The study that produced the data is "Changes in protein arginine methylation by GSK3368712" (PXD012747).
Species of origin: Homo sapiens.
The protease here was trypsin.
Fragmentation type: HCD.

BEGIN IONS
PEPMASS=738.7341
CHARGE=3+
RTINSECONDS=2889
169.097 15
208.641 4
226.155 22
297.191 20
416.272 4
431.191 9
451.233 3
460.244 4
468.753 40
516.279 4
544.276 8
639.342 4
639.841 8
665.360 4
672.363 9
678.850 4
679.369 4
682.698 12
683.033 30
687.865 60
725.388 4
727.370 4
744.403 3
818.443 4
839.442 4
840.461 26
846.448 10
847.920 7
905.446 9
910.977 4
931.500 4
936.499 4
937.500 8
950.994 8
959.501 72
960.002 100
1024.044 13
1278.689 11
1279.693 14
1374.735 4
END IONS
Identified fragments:
* 416.27 = y3 +R[+14.0157]GR[+14.0157]
* 208.64 = y3++
* 839.44 = y8
* 936.50 = y9 +P
* 468.75 = y9++
* 639.34 = y12++ +PPF
* 1374.74 = y13 +P
* 687.87 = y13++
* 744.40 = y14++ +L
* 846.45 = y16++ +GF
* 910.98 = y17++ +E
* 959.50 = y18++ +P
* 682.70 = y19+++ +K
* 169.10 = b2 +AP
* 297.19 = b3 +K
* 727.37 = b7
* 840.46 = b8 +L
* 937.50 = b9 +P
* 1278.69 = b12 +PPF
* 639.84 = b12++
* 460.24 = y9-NH3++
* 678.85 = y13-H2O++
* 950.99 = y18-NH3++
* 679.37 = b13-H2O++
* 226.16 = int PK
* 431.19 = int PEGF
* 544.28 = int PEGFL
* 683.03 = y19+++ isotope
* 960.00 = y18++ isotope
* 1279.69 = b12 isotope
Leading candidate: APKPEGFLPPPFPPPGGDR[+14.0157]GR[+14.0157] - 0.85
Mods: methylation on R19 and methylation on R21
Precursor error: +2.7 ppm
Cleavages seen: 10 of 20
Species: Homo sapiens